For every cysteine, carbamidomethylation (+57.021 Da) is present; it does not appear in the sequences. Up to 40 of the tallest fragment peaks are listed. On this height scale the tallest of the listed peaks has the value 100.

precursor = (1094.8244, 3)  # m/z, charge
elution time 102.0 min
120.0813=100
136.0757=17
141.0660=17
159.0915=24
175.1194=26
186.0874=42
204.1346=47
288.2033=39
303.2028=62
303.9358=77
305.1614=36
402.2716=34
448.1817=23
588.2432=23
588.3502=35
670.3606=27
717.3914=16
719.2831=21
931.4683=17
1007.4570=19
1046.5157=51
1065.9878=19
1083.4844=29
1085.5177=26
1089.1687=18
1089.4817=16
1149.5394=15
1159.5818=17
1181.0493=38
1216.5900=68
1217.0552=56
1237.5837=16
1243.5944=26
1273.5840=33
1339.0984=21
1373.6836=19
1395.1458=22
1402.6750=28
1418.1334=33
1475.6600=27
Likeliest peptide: GGAFDGTMNGPFGHGYGEGAGEGIDDVEWVVGK
Match confidence: highly likely
Chemical formula: C144H204N38O49S | Calculated monoisotopic mass: 3281.4360 Da | Share of listed intensity explained: 51% | From protein: EH domain-containing protein 1 (Ehd1, Q9WVK4) | Organism: Mus musculus | Stretches of unproven order: G1-A3, G6-T7, N9-F12, G13-A20, G21-I24, D25-V27, G32-K33
Ions assigned:
y_2	204.13
y_3	303.20
y_4	402.27
y_5	588.35
y_6	717.39
y_9	1046.52
y_13	1402.68
y_21^2	1065.99
y_25^2	1273.58
y_26^2	1339.10
y_28^2	1418.13
y_29^2	1475.66
b_3	186.09
b_5	448.18
b_7-H2O	588.24
b_8-H2O	719.28
imm. F	120.08
imm. Y	136.08
imm. W	159.09

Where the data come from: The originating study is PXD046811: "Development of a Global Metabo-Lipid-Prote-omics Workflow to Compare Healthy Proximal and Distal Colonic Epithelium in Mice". Origin (species): Mus musculus. Proteolysis: trypsin. Precursors were fragmented using HCD; instrument: Q Exactive HF-X.